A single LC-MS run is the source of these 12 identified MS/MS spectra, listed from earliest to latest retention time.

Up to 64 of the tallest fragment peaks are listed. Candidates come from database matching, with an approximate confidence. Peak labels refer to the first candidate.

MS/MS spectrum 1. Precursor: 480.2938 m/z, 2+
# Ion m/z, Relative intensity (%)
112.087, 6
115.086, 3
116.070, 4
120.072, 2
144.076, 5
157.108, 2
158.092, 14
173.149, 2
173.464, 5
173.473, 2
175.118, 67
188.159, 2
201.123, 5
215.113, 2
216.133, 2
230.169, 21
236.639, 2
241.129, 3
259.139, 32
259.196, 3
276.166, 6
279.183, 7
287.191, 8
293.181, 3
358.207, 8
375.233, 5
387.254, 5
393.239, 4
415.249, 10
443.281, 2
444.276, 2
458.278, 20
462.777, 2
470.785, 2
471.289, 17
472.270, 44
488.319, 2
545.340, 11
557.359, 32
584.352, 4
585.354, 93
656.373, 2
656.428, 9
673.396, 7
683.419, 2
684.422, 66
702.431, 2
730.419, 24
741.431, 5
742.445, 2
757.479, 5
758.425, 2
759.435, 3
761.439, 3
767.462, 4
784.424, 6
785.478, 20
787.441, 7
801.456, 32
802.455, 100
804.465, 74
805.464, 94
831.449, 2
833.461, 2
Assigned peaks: 175.118 [y1 +R] | 276.166 [y2 +T] | 375.233 [y3 +V] | 488.319 [y4 +I] | 545.340 [y5 +G] | 673.396 [y6 +Q] | 287.191 [b1 +(+229.16)-G] | 415.249 [b2 +Q] | 472.270 [b3 +G] | 585.354 [b4 +I] | 684.422 [b5 +V] | 157.108 [y1-H2O] | 158.092 [y1-NH3] | 259.139 [y2-NH3] | 358.207 [y3-NH3] | 656.373 [y6-NH3] | 767.462 [b6-H2O] | 259.196 [a1] | 387.254 [a2] | 444.276 [a3] | 557.359 [a4] | 656.428 [a5] | 471.289 [precursor-H2O^2] | 201.123 [internal VT] | 112.087 [imm(R-NH3)] | 230.169 [intact tag]
Peptide call: (+229.16)-GQGIVTR
Assignment confidence: 0.99
Could also be: none in contention
Mods: a TMT 6/10/11-plex tag on the N-terminus

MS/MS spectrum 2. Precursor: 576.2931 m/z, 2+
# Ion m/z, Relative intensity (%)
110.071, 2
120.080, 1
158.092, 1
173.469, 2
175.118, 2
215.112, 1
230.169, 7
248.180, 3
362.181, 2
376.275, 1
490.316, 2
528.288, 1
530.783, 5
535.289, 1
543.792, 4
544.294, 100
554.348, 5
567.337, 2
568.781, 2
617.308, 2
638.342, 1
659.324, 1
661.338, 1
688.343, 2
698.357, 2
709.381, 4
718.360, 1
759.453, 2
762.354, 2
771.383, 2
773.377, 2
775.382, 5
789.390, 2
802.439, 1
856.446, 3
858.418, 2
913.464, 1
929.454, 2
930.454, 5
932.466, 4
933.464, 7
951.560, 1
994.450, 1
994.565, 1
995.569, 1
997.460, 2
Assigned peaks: 175.118 [y1 +R] | 661.338 [y7] | 718.360 [y8 +G] | 775.382 [y9 +G] | 773.377 [b7] | 158.092 [y1-NH3] | 215.112 [y2-NH3] | 362.181 [y3-NH3] | 638.342 [b6-CH4SO] | 709.381 [b7-CH4SO] | 856.446 [b8-CH4SO] | 913.464 [b9-CH4SO] | 544.294 [precursor-CH4SO^2] | 120.080 [imm(F)] | 230.169 [intact tag]
Peptide call: (+229.16)-M(+15.99)GGPGGAFGR
Assignment confidence: 0.90
Could also be: none in contention
Mods: a TMT 6/10/11-plex tag on the N-terminus and oxidation on M1

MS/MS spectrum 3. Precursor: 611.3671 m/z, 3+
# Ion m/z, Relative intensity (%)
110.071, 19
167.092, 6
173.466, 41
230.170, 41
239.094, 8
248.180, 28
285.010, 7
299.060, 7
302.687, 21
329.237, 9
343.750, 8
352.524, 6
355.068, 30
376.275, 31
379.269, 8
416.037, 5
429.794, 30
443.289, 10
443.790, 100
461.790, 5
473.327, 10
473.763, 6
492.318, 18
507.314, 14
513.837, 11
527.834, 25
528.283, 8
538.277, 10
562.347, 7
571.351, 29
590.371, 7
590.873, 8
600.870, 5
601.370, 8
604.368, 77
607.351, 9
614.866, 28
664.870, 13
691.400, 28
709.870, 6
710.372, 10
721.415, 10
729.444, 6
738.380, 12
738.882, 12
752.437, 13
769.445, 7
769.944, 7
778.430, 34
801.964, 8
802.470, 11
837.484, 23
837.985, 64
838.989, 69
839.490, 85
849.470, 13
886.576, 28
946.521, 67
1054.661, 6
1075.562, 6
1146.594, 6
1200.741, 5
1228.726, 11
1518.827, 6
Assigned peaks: 376.275 [y1 +K(+229.16)] | 507.314 [y2 +M] | 604.368 [y3 +P] | 302.687 [y3^2] | 691.400 [y4 +S] | 778.430 [y5 +S] | 849.470 [y6 +A] | 946.521 [y7 +P] | 473.763 [y7^2] | 1075.562 [y8 +E] | 1146.594 [y9 +A] | 752.437 [y10^2 +K(+229.16)] | 329.237 [b1 +(+229.16)-V] | 343.750 [b2^2 +K(+229.16)] | 379.269 [b3^2 +A] | 886.576 [b4 +E] | 443.790 [b4^2] | 492.318 [b5^2 +P] | 1054.661 [b6 +A] | 527.834 [b6^2] | 571.351 [b7^2 +S] | 1228.726 [b8 +S] | 614.866 [b8^2] | 562.347 [b7-H2O^2] | 230.170 [intact tag]
Peptide call: (+229.16)-VK(+229.16)AEPASSPMK(+229.16)
Assignment confidence: 0.99
Could also be: none in contention
Mods: a TMT 6/10/11-plex tag on the N-terminus, a TMT 6/10/11-plex tag on K2 and a TMT 6/10/11-plex tag on K11

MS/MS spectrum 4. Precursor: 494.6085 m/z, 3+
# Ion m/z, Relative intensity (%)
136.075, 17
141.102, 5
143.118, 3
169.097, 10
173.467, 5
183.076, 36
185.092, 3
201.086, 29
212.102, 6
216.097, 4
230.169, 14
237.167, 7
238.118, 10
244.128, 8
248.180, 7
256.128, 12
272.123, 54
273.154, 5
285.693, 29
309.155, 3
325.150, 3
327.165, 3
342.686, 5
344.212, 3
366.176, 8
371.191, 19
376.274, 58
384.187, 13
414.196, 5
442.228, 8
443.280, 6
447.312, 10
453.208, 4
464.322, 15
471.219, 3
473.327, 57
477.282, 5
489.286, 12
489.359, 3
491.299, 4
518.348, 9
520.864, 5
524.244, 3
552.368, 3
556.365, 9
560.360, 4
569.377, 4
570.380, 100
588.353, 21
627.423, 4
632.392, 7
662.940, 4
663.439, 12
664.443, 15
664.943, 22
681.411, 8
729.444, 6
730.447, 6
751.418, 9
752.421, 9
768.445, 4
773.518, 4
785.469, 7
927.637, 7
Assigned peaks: 376.274 [y1 +K(+229.16)] | 473.327 [y2 +P] | 237.167 [y2^2] | 570.380 [y3 +P] | 285.693 [y3^2] | 785.469 [y5 +SQ] | 477.282 [y7^2 +PA] | 201.086 [b2 +(+42.01)-SA] | 272.123 [b3 +A] | 371.191 [b4 +V] | 442.228 [b5 +A] | 552.368 [y3-H2O] | 681.411 [y4-NH3] | 768.445 [y5-NH3] | 183.076 [b2-H2O] | 244.128 [a3] | 141.102 [internal PA-CO] | 169.097 [internal PA] | 185.092 [internal SP] | 216.097 [internal SQ] | 238.118 [internal ASP-H2O] | 256.128 [internal ASP] | 327.165 [internal ASPA] | 384.187 [internal PASQ] | 230.169 [intact tag]
Peptide call: (+42.01)-SAAVASPASQPPK(+229.16)
Assignment confidence: 0.99
Could also be: none in contention
Mods: acetylation on the N-terminus and a TMT 6/10/11-plex tag on K13
Further peaks fit a co-eluting peptide: (+229.16)-SATVYPNAAK(+229.16) (3+), giving 447.312 [y2] | 489.286 [b3] | 518.348 [y3] | 588.353 [b4] | 632.392 [y4] | 729.444 [y5] | 751.418 [b5]

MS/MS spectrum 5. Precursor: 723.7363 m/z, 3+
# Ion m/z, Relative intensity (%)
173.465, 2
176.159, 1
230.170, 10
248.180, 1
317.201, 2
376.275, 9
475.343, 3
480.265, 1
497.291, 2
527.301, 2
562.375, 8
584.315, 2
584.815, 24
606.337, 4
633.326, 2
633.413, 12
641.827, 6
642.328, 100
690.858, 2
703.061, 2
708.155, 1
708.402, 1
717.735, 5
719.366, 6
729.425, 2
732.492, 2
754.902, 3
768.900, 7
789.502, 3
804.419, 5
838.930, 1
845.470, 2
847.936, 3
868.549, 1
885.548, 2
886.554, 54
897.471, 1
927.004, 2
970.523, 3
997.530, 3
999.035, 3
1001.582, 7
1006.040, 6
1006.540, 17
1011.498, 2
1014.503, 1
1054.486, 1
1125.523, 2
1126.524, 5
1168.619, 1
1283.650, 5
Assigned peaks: 376.275 [y1 +K(+229.16)] | 475.343 [y2 +V] | 562.375 [y3 +S] | 633.413 [y4 +A] | 789.502 [y6 +GV] | 886.554 [y7 +P] | 1001.582 [y8 +D] | 845.470 [y12^2] | 927.004 [y13^2 +Y] | 317.201 [b1 +(+229.16)-S] | 480.265 [b2 +Y] | 527.301 [b5^2 +SK(+229.16)E] | 1168.619 [b6 +D] | 584.815 [b6^2] | 1283.650 [b7 +D] | 642.328 [b7^2] | 690.858 [b8^2 +P] | 719.366 [b9^2 +G] | 768.900 [b10^2 +V] | 804.419 [b11^2 +A] | 847.936 [b12^2 +S] | 897.471 [b13^2 +V] | 868.549 [y7-H2O] | 633.326 [b7-H2O^2] | 838.930 [b12-H2O^2] | 717.735 [precursor-H2O^3] | 230.170 [intact tag]
Peptide call: (+229.16)-SYSK(+229.16)EDDPGVASVK(+229.16)
Assignment confidence: 0.99
Could also be: none in contention
Mods: a TMT 6/10/11-plex tag on the N-terminus, a TMT 6/10/11-plex tag on K4 and a TMT 6/10/11-plex tag on K14

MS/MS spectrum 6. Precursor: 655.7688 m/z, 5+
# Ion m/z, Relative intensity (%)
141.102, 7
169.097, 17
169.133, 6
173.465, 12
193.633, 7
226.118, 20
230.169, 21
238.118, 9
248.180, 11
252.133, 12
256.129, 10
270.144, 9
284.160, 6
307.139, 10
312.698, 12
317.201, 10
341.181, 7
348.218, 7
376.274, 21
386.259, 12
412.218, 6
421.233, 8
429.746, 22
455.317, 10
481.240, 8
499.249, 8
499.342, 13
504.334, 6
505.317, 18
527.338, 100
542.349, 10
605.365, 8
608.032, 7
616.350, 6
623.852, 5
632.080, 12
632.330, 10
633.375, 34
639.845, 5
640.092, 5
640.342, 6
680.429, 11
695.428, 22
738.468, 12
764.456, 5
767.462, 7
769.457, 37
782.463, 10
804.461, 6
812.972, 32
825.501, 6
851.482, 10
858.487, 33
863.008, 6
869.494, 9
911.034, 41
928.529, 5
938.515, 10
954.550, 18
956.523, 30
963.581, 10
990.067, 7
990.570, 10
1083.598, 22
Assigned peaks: 376.274 [y1 +K(+229.16)] | 505.317 [y2 +E] | 633.375 [y3 +Q] | 858.487 [y5 +PQ] | 429.746 [y5^2] | 1083.598 [y7 +PQ] | 769.457 [y9^2 +PK(+229.16)] | 812.972 [y10^2 +S] | 911.034 [y12^2 +PV] | 954.550 [y13^2 +S] | 990.067 [y14^2 +A] | 317.201 [b1 +(+229.16)-S] | 527.338 [b3 +PI] | 695.428 [b5 +PA] | 782.463 [b6 +S] | 869.494 [b7 +S] | 956.523 [b8 +S] | 616.350 [y3-NH3] | 421.233 [y5-NH3^2] | 804.461 [y10-NH3^2] | 764.456 [b6-H2O] | 851.482 [b7-H2O] | 938.515 [b8-H2O] | 386.259 [a2] | 499.342 [a3] | 928.529 [a8] | 141.102 [internal PA-CO] | 169.097 [internal PA] | 226.118 [internal PQ] | 238.118 [internal PAS-H2O] | 252.133 [internal PAT-H2O] | 256.129 [internal PAS] | 270.144 [internal PAT] | 284.160 [internal SPV] | 341.181 [internal PATA] | 412.218 [internal PATAA] | 455.317 [internal PK(+229.16)] | 499.249 [internal PATAAS] | 542.349 [internal SPK(+229.16)] | 680.429 [internal PK(+229.16)PQ] | 738.468 [internal PVSPK(+229.16)] | 230.169 [intact tag] | 990.570 [y14^2 iso1]
Peptide call: (+229.16)-SPIPASSSPATAASPVSPK(+229.16)PQPQQEK(+229.16)
Assignment confidence: 0.99
Could also be: none in contention
Mods: a TMT 6/10/11-plex tag on the N-terminus, a TMT 6/10/11-plex tag on K19 and a TMT 6/10/11-plex tag on K26

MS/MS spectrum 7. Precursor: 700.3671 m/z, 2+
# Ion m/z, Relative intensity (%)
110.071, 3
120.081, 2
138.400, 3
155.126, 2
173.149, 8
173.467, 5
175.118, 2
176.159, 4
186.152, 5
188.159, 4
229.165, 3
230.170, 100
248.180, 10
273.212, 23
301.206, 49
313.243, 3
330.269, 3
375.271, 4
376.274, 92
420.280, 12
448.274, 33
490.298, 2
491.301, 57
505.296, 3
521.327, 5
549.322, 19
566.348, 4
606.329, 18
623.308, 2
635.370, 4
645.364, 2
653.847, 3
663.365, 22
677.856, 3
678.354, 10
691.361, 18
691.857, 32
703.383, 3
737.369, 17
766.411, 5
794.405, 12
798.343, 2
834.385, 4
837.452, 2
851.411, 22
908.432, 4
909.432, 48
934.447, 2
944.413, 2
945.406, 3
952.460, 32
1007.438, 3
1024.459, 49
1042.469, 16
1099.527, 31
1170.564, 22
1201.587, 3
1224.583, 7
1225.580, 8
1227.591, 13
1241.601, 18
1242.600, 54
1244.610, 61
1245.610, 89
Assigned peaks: 376.274 [y1 +K(+229.16)] | 491.301 [y2 +D] | 606.329 [y3 +D] | 737.369 [y4 +M] | 851.411 [y5 +N] | 952.460 [y6 +T] | 1099.527 [y7 +F] | 301.206 [b1 +(+229.16)-A] | 448.274 [b2 +F] | 549.322 [b3 +T] | 663.365 [b4 +N] | 794.405 [b5 +M] | 909.432 [b6 +D] | 1024.459 [b7 +D] | 834.385 [y5-NH3] | 934.447 [y6-H2O] | 1007.438 [b7-NH3] | 273.212 [a1] | 420.280 [a2] | 521.327 [a3] | 635.370 [a4] | 766.411 [a5] | 691.361 [precursor-H2O^2] | 691.857 [precursor-NH3^2] | 120.081 [imm(F)] | 230.170 [intact tag]
Peptide call: (+229.16)-AFTNMDDK(+229.16)
Assignment confidence: 0.99
Could also be: none in contention
Mods: a TMT 6/10/11-plex tag on the N-terminus and a TMT 6/10/11-plex tag on K8

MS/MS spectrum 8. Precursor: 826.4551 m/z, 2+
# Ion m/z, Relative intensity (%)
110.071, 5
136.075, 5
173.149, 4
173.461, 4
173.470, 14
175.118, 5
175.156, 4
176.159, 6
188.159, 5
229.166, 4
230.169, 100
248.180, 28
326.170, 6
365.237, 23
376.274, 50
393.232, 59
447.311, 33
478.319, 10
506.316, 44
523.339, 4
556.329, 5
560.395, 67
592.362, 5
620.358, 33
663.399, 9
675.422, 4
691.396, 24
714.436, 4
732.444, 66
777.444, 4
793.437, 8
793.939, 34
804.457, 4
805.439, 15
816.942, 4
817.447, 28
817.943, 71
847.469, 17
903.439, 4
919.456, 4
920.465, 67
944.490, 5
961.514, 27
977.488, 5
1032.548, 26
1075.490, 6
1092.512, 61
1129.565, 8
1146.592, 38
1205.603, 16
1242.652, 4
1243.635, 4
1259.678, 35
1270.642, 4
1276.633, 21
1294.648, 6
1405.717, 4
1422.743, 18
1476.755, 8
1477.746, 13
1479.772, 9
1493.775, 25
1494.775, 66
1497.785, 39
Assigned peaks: 376.274 [y1 +K(+229.16)] | 447.311 [y2 +A] | 560.395 [y3 +L] | 675.422 [y4 +D] | 732.444 [y5 +G] | 847.469 [y6 +D] | 961.514 [y7 +N] | 1032.548 [y8 +A] | 1146.592 [y9 +N] | 1259.678 [y10 +L] | 393.232 [b1 +(+229.16)-Y] | 506.316 [b2 +L] | 620.358 [b3 +N] | 691.396 [b4 +A] | 805.439 [b5 +N] | 920.465 [b6 +D] | 977.488 [b7 +G] | 1092.512 [b8 +D] | 1205.603 [b9 +L] | 1276.633 [b10 +A] | 714.436 [y5-H2O] | 944.490 [y7-NH3] | 1129.565 [y9-NH3] | 1242.652 [y10-NH3] | 903.439 [b6-NH3] | 1075.490 [b8-NH3] | 365.237 [a1] | 478.319 [a2] | 592.362 [a3] | 663.399 [a4] | 777.444 [a5] | 817.447 [precursor-H2O^2] | 817.943 [precursor-NH3^2] | 136.075 [imm(Y)] | 230.169 [intact tag]
Peptide call: (+229.16)-YLNANDGDLAK(+229.16)
Assignment confidence: 0.99
Could also be: none in contention
Mods: a TMT 6/10/11-plex tag on the N-terminus and a TMT 6/10/11-plex tag on K11

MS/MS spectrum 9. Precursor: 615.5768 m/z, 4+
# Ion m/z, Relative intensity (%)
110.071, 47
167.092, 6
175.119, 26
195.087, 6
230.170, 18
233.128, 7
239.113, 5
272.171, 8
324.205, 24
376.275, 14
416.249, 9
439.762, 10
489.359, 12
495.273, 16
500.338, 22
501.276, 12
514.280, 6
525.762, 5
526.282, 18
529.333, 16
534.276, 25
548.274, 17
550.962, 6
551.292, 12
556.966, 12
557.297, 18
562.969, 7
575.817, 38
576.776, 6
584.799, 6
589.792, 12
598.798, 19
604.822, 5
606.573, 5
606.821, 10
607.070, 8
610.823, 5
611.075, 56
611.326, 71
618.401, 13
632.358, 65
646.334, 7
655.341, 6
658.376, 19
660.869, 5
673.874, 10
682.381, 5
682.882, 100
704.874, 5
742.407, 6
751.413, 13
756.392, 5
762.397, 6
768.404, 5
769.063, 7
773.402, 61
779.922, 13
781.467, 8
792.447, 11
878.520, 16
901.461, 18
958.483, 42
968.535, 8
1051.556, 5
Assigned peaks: 175.119 [y1 +R] | 324.205 [y3^2 +K(+229.16)D] | 1051.556 [y7] | 526.282 [y7^2] | 575.817 [y8^2 +V] | 632.358 [y9^2 +L] | 682.882 [y10^2 +T] | 751.413 [y11^2 +H] | 501.276 [y11^3] | 779.922 [y12^2 +G] | 562.969 [y13^3 +Q] | 416.249 [b1 +(+229.16)-W] | 529.333 [b2 +L] | 658.376 [b3 +E] | 773.402 [b4 +D] | 901.461 [b5 +Q] | 958.483 [b6 +G] | 548.274 [b7^2 +H] | 598.798 [b8^2 +T] | 655.341 [b9^2 +L] | 704.874 [b10^2 +V] | 762.397 [b16^3] | 673.874 [y10-H2O^2] | 742.407 [y11-H2O^2] | 589.792 [b8-H2O^2] | 646.334 [b9-H2O^2] | 611.075 [precursor-H2O^4] | 611.326 [precursor-NH3^4] | 167.092 [internal GH-CO] | 195.087 [internal GH] | 239.113 [internal HT] | 110.071 [imm(H)] | 230.170 [intact tag]
Peptide call: (+229.16)-WLEDQGHTLVTTSDK(+229.16)DR
Assignment confidence: 0.99
Could also be: none in contention
Mods: a TMT 6/10/11-plex tag on the N-terminus and a TMT 6/10/11-plex tag on K15

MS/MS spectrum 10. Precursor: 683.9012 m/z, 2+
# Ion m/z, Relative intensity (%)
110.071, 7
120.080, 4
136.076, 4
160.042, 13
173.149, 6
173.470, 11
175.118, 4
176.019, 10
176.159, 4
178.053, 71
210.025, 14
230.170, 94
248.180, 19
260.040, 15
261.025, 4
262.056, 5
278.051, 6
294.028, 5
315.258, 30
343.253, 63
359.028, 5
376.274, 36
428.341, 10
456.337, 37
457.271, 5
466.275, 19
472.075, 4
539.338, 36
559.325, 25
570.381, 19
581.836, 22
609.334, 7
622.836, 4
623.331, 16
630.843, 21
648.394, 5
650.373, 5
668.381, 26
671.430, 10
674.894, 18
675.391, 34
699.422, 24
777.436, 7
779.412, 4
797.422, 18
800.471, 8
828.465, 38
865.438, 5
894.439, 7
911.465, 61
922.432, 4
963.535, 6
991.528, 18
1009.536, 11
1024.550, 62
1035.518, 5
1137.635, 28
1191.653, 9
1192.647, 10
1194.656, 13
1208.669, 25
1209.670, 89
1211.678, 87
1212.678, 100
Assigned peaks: 376.274 [y1 +K(+229.16)] | 539.338 [y2 +Y] | 668.381 [y3 +E] | 797.422 [y4 +E] | 911.465 [y5 +N] | 1024.550 [y6 +I] | 343.253 [b1 +(+229.16)-L] | 456.337 [b2 +I] | 570.381 [b3 +N] | 699.422 [b4 +E] | 828.465 [b5 +E] | 991.528 [b6 +Y] | 650.373 [y3-H2O] | 779.412 [y4-H2O] | 894.439 [y5-NH3] | 315.258 [a1] | 428.341 [a2] | 671.430 [a4] | 800.471 [a5] | 963.535 [a6] | 674.894 [precursor-H2O^2] | 675.391 [precursor-NH3^2] | 136.076 [imm(Y)] | 230.170 [intact tag]
Peptide call: (+229.16)-LINEEYK(+229.16)
Assignment confidence: 0.99
Could also be: none in contention
Mods: a TMT 6/10/11-plex tag on the N-terminus and a TMT 6/10/11-plex tag on K7

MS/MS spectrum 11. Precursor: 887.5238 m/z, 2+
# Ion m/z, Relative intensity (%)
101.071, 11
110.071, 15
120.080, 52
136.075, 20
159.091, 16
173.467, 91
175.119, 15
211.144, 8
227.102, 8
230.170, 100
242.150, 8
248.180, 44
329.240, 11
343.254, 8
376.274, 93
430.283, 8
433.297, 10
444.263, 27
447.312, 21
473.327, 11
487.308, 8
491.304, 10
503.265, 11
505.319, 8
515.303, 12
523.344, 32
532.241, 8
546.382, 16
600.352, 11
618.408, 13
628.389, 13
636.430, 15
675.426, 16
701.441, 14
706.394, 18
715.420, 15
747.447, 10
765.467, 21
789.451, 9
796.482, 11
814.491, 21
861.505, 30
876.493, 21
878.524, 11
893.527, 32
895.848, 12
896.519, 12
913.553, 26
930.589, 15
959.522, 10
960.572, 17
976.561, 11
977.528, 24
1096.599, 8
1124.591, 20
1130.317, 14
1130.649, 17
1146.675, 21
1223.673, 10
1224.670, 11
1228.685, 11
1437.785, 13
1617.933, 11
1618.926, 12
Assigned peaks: 376.274 [y1 +K(+229.16)] | 433.297 [y2 +G] | 546.382 [y3 +I] | 675.426 [y4 +E] | 861.505 [y5 +W] | 960.572 [y6 +V] | 1146.675 [y8 +SV] | 329.240 [b1 +(+229.16)-V] | 444.263 [b2 +D] | 515.303 [b3 +A] | 628.389 [b4 +L] | 715.420 [b5 +S] | 814.491 [b6 +V] | 913.553 [b7 +V] | 1228.685 [b9 +WE] | 796.482 [b6-H2O] | 487.308 [a3] | 878.524 [precursor-H2O^2] | 159.091 [imm(W)] | 230.170 [intact tag]
Peptide call: (+229.16)-VDALSVVWEIGK(+229.16)
Assignment confidence: 0.99
Could also be: none in contention
Mods: a TMT 6/10/11-plex tag on the N-terminus and a TMT 6/10/11-plex tag on K12

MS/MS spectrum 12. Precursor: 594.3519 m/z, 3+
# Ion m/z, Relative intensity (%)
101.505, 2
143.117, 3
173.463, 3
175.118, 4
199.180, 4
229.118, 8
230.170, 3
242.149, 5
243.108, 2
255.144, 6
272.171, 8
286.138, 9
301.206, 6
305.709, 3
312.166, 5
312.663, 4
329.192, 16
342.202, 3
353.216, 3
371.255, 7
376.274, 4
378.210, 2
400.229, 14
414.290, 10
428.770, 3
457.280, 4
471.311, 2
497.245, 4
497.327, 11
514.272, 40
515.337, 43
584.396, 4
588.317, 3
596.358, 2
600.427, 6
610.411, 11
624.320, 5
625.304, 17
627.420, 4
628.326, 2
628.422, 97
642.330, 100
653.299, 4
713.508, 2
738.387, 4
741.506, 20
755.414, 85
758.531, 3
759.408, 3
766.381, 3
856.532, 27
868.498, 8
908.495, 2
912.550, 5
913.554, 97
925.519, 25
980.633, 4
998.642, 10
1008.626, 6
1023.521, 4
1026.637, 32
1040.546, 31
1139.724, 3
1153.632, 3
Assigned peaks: 175.118 [y1 +R] | 272.171 [y2 +P] | 329.192 [y3 +G] | 400.229 [y4 +A] | 514.272 [y5 +N] | 642.330 [y6 +Q] | 755.414 [y7 +I] | 378.210 [y7^2] | 868.498 [y8 +L] | 925.519 [y9 +G] | 1040.546 [y10 +D] | 1153.632 [y11 +L] | 301.206 [b1 +(+229.16)-A] | 414.290 [b2 +L] | 515.337 [b3 +T] | 628.422 [b4 +L] | 741.506 [b5 +L] | 856.532 [b6 +D] | 913.554 [b7 +G] | 1026.637 [b8 +L] | 1139.724 [b9 +I] | 255.144 [y2-NH3] | 312.166 [y3-NH3] | 497.245 [y5-NH3] | 625.304 [y6-NH3] | 738.387 [y7-NH3] | 908.495 [y9-NH3] | 1023.521 [y10-NH3] | 497.327 [b3-H2O] | 610.411 [b4-H2O] | 1008.626 [b8-H2O] | 600.427 [a4] | 713.508 [a5] | 998.642 [a8] | 229.118 [internal LD] | 242.149 [internal IQ] | 243.108 [internal QN] | 286.138 [internal LDG] | 342.202 [internal LLD] | 230.170 [intact tag]
Peptide call: (+229.16)-ALTLLDGLIQNAGPR
Assignment confidence: 0.99
Could also be: none in contention
Mods: a TMT 6/10/11-plex tag on the N-terminus

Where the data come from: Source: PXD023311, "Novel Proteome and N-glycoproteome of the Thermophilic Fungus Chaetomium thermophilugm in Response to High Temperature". Species: Thermochaetoides thermophila. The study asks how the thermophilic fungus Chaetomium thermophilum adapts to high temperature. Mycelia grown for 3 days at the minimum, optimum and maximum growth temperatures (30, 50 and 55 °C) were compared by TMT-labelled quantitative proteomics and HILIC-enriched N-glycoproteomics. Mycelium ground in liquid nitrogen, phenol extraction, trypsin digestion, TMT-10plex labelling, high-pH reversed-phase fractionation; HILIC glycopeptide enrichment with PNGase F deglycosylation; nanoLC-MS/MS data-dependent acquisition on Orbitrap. Experimental condition: strain: CGMCC 3.17990; material: mycelium; medium: CCM medium; time: 3 days growth; temperature: 30, 50 and 55 °C mixed in one TMT set; fraction: 14. Digestion protease: trypsin. Instrument and fragmentation method: Q Exactive Plus, HCD.